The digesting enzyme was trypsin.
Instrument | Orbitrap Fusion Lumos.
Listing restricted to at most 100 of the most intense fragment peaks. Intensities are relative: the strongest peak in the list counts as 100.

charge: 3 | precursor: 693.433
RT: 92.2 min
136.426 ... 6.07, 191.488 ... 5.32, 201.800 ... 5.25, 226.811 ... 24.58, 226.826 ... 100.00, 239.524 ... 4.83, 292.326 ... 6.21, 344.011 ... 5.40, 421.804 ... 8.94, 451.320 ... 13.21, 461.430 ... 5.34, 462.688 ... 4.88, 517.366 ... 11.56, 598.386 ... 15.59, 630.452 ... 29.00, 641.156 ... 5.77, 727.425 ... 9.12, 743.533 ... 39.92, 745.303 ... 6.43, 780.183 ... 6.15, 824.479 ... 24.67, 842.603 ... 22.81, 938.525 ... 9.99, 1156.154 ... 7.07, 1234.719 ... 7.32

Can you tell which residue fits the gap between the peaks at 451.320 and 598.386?
Spacing 147.066 -> phenylalanine (F), residue mass 147.068.

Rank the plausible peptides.
[+304.2071]-LVLLVQAVNPEFK[+304.2071]
Estimated probability: 99%
Not ruled out: -

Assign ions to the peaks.
y1 451.320; b2 517.366; y2 598.386; b3 630.452; y3 727.425; b4 743.533; y4 824.479; b5 842.603; y5 938.525